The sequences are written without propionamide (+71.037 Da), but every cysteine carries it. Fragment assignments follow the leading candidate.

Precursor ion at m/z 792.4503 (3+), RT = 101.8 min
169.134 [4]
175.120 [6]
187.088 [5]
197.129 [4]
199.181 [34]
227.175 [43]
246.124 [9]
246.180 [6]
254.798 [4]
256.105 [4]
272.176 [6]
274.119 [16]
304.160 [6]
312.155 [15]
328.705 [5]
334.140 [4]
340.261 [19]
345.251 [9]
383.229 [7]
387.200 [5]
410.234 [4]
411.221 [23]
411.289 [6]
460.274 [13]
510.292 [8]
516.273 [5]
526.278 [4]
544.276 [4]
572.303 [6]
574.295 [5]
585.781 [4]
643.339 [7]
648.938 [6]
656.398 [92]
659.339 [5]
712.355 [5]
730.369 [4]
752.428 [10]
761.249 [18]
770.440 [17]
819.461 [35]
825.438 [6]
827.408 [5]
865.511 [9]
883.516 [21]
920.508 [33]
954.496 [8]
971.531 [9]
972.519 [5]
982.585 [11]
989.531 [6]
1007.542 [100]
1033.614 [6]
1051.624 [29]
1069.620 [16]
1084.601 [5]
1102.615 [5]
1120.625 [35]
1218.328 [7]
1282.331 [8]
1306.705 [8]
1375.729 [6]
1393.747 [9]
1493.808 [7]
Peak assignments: y2 = 246.180 | y3 = 345.251 | y4 = 460.274 | y6 = 656.398 | y6++ = 328.705 | y7 = 819.461 | y7++ = 410.234 | y8 = 920.508 | y9 = 1007.542 | y10 = 1120.625 | y11 = 1306.705 | y12 = 1393.747 | y18++ = 954.496 | b2 = 227.175 | b3 = 340.261 | b4 = 411.289 | b9 = 770.440 | b10 = 883.516 | b11 = 982.585 | b12 = 1069.620 | y9-H2O = 989.531 | y10-H2O = 1102.615 | y12-H2O = 1375.729 | b9-H2O = 752.428 | b10-H2O = 865.511 | b12-H2O = 1051.624 | a2 = 199.181 | internal-PV-CO = 169.134 | internal-PV = 197.129 | internal-SW-CO = 246.124 | internal-SW = 274.119 | internal-PVD = 312.155 | internal-SWL = 387.200 | internal-PVDV = 411.221 | internal-PVDVV = 510.292
Assignment: LLLAGGTSGIVSWLSTYPVDVVK
Confidence: 0.99
Monoisotopic mass: 2374.3148 Da
Matched intensity: 80%
Bonds covered: 16 of 22
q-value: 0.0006
Protein: Mitochondrial basic amino acids transporter (SLC25A29, Q8N8R3)
Precursor neutral mass: 2374.329 Da
Stretches of unproven order: G6-G9, P18-V19, V22-K23

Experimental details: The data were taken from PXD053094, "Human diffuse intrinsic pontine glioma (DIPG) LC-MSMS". The sample material stems from Homo sapiens. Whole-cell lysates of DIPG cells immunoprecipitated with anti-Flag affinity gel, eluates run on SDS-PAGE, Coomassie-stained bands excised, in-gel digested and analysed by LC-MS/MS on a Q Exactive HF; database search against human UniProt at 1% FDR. Recorded for this sample: material: anti-Flag immunoprecipitate from whole-cell lysate; extract: Flag affinity pull-down, SDS-PAGE gel bands. Digestion enzyme: trypsin. Recorded with HCD fragmentation (instrument: Q Exactive HF).